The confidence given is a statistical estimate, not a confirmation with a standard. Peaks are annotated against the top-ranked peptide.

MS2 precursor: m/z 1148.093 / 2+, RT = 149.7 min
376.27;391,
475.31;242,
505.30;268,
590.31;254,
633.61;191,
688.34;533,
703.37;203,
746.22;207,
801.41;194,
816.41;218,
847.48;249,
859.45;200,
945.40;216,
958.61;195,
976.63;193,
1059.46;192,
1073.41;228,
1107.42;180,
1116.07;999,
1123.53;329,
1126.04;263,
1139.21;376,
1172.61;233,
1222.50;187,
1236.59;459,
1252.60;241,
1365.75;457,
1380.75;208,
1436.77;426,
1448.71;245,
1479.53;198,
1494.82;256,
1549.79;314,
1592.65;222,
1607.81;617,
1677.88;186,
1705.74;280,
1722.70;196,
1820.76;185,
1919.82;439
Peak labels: y1 +K[+229.1629] 376.27, y2 +V 475.31, y3 +D 590.31, y4 +L 703.37, y5 +L 816.41, y6 +E 945.40, y7 +Q 1073.41, y8 +Y 1236.59, y9 +E 1365.75, y10 +A 1436.77, y11 +L 1549.79, y12 +Q 1677.88, b6 746.22, b7 +L 859.45, b9 +AE 1059.46, b10 +Y 1222.50, b12 +QE 1479.53, b13 +L 1592.65, b14 +L 1705.74, b15 +D 1820.76, b16 +V 1919.82, y14-H2O++ 958.61, prec-H2O++ 1139.21
Proposed peptides: {"DVM[+15.9949]QQQLAEYQELLDVK[+229.1629]": "very high"}
PTMs: oxidation on M3 and a TMT 6/10/11-plex tag on K17
Elemental formula: C97[13C]4H164N23[15N]O34S
Order not fixed by the main ion series: D1-Q5

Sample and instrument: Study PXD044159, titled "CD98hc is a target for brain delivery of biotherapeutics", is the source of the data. This sample is of Homo sapiens origin. Digestion of the proteins employed trypsin. Fragmentation was carried out by CID, with Orbitrap Fusion as the instrument. MS2 resolution: low (0.5 m/z tolerance).